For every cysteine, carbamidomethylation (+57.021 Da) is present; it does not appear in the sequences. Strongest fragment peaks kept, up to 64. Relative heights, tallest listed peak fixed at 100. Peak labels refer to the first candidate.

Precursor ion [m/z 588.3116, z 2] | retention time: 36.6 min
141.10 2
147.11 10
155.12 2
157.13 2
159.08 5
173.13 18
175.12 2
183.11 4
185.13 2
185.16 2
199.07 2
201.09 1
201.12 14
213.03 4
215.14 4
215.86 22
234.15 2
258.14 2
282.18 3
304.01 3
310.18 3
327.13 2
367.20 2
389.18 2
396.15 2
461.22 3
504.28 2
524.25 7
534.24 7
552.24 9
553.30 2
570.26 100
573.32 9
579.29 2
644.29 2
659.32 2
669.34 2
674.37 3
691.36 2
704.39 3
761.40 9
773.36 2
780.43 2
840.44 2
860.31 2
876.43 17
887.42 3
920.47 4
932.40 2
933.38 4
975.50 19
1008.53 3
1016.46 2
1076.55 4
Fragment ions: y1 147.11; y5 573.32; y6 674.37; y7 761.40; y8 876.43; y9 975.50; y10 1076.55; b2 201.12; y2-H2O 258.14; b2-H2O 183.11; b3-H2O 282.18; a2 173.13
Match: VTVDSTPSLEK
P(correct): 99%
Next best: n/a
PTMs: none
Matched intensity: 33%
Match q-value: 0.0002
Protein match: Microtubule associated protein 7 (MAP7, A0AAF6DLK6)
Observed mass: 1174.609 Da

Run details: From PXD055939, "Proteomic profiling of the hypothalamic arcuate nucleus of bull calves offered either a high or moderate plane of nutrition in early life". The sample under study is from Bos taurus. Sample details: material: hypothalamic arcuate nucleus. The digesting enzyme was trypsin. Instrument used: Q Exactive HF. Fragmentation used: HCD.